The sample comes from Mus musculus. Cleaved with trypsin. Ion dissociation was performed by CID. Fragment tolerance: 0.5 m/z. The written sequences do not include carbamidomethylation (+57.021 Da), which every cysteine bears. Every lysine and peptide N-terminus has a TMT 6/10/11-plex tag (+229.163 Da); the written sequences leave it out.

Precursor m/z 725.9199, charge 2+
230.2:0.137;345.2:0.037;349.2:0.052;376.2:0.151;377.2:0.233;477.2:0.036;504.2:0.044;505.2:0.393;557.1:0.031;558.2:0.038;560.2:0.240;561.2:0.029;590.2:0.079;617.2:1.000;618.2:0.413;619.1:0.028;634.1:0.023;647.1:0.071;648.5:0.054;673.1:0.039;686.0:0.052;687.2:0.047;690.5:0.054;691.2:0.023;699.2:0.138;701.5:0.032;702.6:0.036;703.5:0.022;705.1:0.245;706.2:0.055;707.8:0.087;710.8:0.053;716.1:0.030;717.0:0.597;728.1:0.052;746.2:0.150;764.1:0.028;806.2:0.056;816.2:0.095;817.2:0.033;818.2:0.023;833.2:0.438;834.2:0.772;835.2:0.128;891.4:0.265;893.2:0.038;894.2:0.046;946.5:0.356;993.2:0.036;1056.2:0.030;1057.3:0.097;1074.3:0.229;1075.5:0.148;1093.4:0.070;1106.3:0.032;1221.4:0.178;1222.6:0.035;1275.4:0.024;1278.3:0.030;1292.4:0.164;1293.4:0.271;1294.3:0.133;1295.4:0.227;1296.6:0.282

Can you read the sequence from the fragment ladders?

The precursor sits at m/z 725.9199 with charge 2+, so the neutral mass is 1449.825 Da.

y series, C-terminal end first, starting from the mass of water plus a proton (19.018):
y1 376.2: +357.2 = K(+229.16)
y3 560.2: +184.0 = a gap that could be A + L/I, or P + S
y4 617.2: +57.0 = G
y5 746.2: +129.0 = E
y6 833.2: +87.0 = S
y7 946.5: +113.3 = L/I
y8 1074.3: +127.8 = Q
From the last y ion up to MH+: 376.5 = F with the terminal +229.16

The b ions, taken from the N-terminus, build up from a proton (1.007):
b1 377.2: +376.2 = F with the terminal +229.16
b2 505.2: +128.0 = Q
b4 705.1: +199.9 = a gap that could be A + E, or L/I + S, or T + V
b5 834.2: +129.1 = E
b6 891.4: +57.2 = G
How far from the last b ion to MH+ minus water? 541.4 = a stretch that the mass alone does not identify

Putting the steps together: FQLSEG(184.0 Da)K. This is not a full sequence. Mass does not tell L from I, so L stands for either.

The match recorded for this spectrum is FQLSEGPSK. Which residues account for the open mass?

184.0 Da is PS, whose residues add up to 184.085.
Total: 1449.823 Da calculated, 1449.825 Da from the precursor.

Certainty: secure
Annotation:
- 349.2: a1
- 376.2: y1
- 377.2: b1
- 477.2: a2
- 505.2: b2
- 560.2: y3
- 561.2: y3 M+1
- 590.2: a3
- 617.2: y4
- 705.1: b4
- 706.2: b4 M+1
- 717.0: prec-H2O++
- 746.2: y5
- 816.2: b5-H2O or y6-NH3
- 833.2: y6
- 834.2: b5
- 835.2: b5 M+1
- 891.4: b6
- 946.5: y7
- 1057.3: b8-H2O or y8-NH3
- 1074.3: y8